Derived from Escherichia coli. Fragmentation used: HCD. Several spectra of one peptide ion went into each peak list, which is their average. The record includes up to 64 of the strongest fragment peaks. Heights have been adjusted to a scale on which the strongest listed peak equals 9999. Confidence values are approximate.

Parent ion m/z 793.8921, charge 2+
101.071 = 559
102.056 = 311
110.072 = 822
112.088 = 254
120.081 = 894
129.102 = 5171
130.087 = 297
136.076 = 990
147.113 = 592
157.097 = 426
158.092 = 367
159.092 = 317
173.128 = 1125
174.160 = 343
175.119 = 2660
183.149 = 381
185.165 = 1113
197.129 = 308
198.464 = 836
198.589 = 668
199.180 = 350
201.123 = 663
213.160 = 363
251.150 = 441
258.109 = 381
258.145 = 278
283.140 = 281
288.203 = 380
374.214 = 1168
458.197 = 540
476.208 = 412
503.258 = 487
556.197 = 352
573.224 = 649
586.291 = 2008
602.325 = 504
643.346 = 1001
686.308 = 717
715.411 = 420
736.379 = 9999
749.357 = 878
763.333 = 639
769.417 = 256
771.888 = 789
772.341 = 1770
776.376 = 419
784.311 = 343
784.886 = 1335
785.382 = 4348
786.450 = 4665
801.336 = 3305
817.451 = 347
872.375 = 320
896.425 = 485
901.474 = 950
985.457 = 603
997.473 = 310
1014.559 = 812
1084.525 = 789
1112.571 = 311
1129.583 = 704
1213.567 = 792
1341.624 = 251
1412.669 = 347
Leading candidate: N[Deamidated]GERDIDALVEQAR (confidence 0.99)
Mods: deamidation on N1 | Share of listed intensity explained: 64% | Protein: Uncharacterized protein YbeL (ybeL, P0AAT9) | Species: Escherichia coli
Assignments:
736.379  y13++
786.450  y7+
785.382  precursor-NH3++
801.336  b7+
175.119  y1+
784.886  precursor-H2O++
374.214  y3+
185.165  internal LV-CO
643.346  y11++
901.474  y8+
1014.559  y9+
1213.567  b11+
1084.525  b10+
686.308  b6+
1129.583  y10+
573.224  b5+
985.457  b9+
101.071  Q immonium
458.197  b4+
602.325  y5+
503.258  y4+
715.411  y6+
258.109  internal EQ
158.092  y1-NH3+
213.160  internal LV
556.197  b5-NH3+
1412.669  b13+
784.311  b7-NH3+
872.375  b8+
102.056  E immonium
769.417  y7-NH3+
112.088  R-NH3 immonium
1341.624  b12+